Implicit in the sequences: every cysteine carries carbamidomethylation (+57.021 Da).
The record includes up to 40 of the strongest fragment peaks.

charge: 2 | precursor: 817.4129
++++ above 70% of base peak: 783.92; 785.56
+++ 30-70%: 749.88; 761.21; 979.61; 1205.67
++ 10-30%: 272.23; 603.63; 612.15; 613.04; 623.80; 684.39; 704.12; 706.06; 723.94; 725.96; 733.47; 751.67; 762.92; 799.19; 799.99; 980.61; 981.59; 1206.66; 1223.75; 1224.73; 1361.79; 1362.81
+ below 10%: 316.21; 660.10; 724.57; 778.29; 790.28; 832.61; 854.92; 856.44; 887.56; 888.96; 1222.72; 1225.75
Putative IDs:
  LSDLPEFVNAQCIK | probable, 90%
PTMs: only the fixed ones
Elemental formula: C72H116N18O23S
Theoretical neutral mass: 1632.8181 Da
Precursor error: -4.2 ppm
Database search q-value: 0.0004
Observed mass: 1632.811 Da
Order taken from the database: S2-D3, P5-E6, N9-K14
Fragment annotation: 316.21 is b(3); 603.63 is y(10)++; 660.10 is y(11)++; 733.47 is y(6); 761.21 is y(13)++; 832.61 is y(7); 979.61 is y(8); 980.61 is y(8) 13C; 1205.67 is y(10); 1206.66 is y(10) 13C

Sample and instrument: Species: Chlamydomonas reinhardtii. Sample conditions: run type: fraction series; strain: UTEX 2337 (cell wall-less); material: whole cells; extract: nuclear extract (CelLytic PN kit); method: size exclusion fractionation (BioSep-SEC-s4000), Orbitrap Fusion; fraction: 34. Digestion of the proteins employed trypsin. The fragment scans are low resolution (about ±0.5 m/z).